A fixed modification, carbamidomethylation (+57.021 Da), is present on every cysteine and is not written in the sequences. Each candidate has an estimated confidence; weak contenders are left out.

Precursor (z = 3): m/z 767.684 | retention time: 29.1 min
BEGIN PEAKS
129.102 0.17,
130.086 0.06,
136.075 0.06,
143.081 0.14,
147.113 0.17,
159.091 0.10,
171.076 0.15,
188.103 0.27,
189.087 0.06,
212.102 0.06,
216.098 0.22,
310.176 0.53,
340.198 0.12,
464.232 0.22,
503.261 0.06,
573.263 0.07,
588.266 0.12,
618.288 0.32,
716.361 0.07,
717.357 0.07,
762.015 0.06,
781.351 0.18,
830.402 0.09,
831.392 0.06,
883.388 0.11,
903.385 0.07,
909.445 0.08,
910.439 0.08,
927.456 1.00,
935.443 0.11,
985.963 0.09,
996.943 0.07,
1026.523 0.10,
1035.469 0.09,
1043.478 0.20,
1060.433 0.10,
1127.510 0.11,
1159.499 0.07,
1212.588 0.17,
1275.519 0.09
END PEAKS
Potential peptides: {"NTN(deam)TGGKNDWGEVPNKYDYK": "98%"}
Modified residues: deamidation on N3 | Formula: C100H145N27O36 | Bond coverage: 12 of 19 | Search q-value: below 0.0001
Annotation:
- 129.102: y1-H2O
- 130.086: y1-NH3
- 136.075: imm Y
- 147.113: y1
- 159.091: imm W
- 188.103: a2
- 212.102: PN internal
- 216.098: b2
- 310.176: y2
- 340.198: PNK internal
- 464.232: y7^2+
- 503.261: PNKY internal
- 588.266: y4
- 618.288: PNKYD internal
- 716.361: y5
- 762.015: p-NH3^3+
- 781.351: PNKYDY internal
- 830.402: y6
- 903.385: b9
- 909.445: y7-H2O
- 927.456: y7
- 935.443: y16^2+
- 985.963: y17^2+
- 1026.523: y8
- 1043.478: y18^2+
- 1212.588: y10
- 1275.519: b12

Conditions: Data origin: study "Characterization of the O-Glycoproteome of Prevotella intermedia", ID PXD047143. Species: Prevotella intermedia ATCC 25611 = DSM 20706. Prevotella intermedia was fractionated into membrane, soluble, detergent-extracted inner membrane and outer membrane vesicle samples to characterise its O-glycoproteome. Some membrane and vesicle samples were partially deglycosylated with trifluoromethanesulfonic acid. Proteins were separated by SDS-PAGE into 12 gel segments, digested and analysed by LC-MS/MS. Experimental condition: strain: ATCC 25611. The proteins were cleaved with trypsin. Acquisition was done on Orbitrap Fusion Lumos.